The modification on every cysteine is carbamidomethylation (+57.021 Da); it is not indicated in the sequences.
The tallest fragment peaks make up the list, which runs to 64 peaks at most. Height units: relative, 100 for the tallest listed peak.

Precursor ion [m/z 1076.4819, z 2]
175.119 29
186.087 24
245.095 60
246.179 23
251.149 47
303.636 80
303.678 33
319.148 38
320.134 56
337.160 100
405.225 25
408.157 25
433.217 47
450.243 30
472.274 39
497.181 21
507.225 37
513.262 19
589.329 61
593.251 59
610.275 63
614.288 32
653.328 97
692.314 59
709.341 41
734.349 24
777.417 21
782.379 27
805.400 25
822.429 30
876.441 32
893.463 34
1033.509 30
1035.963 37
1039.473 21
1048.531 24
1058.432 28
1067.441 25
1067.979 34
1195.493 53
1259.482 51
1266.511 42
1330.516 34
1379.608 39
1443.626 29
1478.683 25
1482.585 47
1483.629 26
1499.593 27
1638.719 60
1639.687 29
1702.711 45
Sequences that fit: {"QAHLCVLASN(+0.98)CDEPM(+15.99)YVK": "90%"}
Modifications: deamidation on N10 and oxidation on M15
Chemical formula: C90H142N24O31S3
Share of listed intensity explained: 66%
Bond coverage: 9 of 17
Observed mass: 2150.949 Da
Stretches of unproven order: Q1-H3, S9-D12, P14-Y16, V17-K18
Peak annotations: 245.095 -> internal-PM(+15.99) | 246.179 -> y2 | 251.149 -> internal-HL | 319.148 -> b3-H2O | 320.134 -> b3-NH3 | 337.160 -> b3 | 408.157 -> internal-PM(+15.99)Y | 433.217 -> b4-NH3 | 450.243 -> b4 | 507.225 -> internal-PM(+15.99)YV | 589.329 -> y5-CH4SO | 593.251 -> b5-NH3 | 610.275 -> b5 | 653.328 -> y5 | 692.314 -> b6-NH3 | 709.341 -> b6 | 782.379 -> y6 | 805.400 -> b7-NH3 | 822.429 -> b7 | 876.441 -> b8-NH3 | 893.463 -> b8 | 1067.979 -> parent-NH3 2+ | 1195.493 -> y10-CH4SO | 1259.482 -> y10 | 1330.516 -> y11 | 1379.608 -> y12-CH4SO | 1443.626 -> y12 | 1478.683 -> y13-CH4SO | 1482.585 -> b13-NH3 | 1702.711 -> y14

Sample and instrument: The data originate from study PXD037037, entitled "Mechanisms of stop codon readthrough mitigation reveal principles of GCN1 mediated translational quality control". Species listed for the study: Caenorhabditis elegans and Homo sapiens. enzyme=trypsin. Spectra were acquired by HCD fragmentation; the instrument was Q Exactive HF.